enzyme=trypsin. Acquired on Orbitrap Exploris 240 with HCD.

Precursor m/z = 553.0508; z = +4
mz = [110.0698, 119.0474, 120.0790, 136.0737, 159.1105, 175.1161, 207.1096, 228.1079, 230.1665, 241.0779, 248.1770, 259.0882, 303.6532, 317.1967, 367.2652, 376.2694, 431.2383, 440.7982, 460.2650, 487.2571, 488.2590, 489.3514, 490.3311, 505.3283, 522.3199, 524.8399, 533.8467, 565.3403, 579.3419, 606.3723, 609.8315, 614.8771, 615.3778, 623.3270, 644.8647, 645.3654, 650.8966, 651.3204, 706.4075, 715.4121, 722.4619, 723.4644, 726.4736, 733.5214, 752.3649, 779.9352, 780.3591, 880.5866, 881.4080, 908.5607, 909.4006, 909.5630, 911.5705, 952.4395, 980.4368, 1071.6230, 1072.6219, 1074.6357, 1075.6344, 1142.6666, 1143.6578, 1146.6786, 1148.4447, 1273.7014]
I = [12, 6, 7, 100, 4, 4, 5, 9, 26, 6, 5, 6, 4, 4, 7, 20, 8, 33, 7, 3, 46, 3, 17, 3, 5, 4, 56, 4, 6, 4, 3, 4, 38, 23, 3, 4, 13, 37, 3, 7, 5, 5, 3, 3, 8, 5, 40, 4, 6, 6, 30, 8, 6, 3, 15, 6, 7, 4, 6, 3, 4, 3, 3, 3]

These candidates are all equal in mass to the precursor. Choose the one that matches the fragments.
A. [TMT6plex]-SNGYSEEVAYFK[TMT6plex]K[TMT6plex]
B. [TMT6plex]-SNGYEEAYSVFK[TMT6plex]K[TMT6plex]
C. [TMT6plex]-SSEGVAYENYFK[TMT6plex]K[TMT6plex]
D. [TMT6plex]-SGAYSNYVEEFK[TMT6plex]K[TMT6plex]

Option B. The b and y ions that match come to 10 for A, 18 for B, 6 for C and 7 for D.

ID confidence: firm, 99%
Fragment annotation: 376.2694 = y1 | 733.5214 = y2 | 367.2652 = y2(2+) | 880.5866 = y3 | 440.7982 = y3(2+) | 490.3311 = y4(2+) | 533.8467 = y5(2+) | 615.3778 = y6(2+) | 650.8966 = y7(2+) | 715.4121 = y8(2+) | 779.9352 = y9(2+) | 317.1967 = b1 | 431.2383 = b2 | 488.2590 = b3 | 651.3204 = b4 | 780.3591 = b5 | 909.4006 = b6 | 980.4368 = b7 | 524.8399 = y5-H2O(2+) | 606.3723 = y6-H2O(2+) | 706.4075 = y8-H2O(2+) | 460.2650 = a3 | 623.3270 = a4 | 752.3649 = a5 | 881.4080 = a6 | 952.4395 = a7 | 241.0779 = internal-EE-H2O | 259.0882 = internal-EE | 505.3283 = internal-FK[TMT6plex] | 120.0790 = immonium F | 136.0737 = immonium Y | 230.1665 = whole tag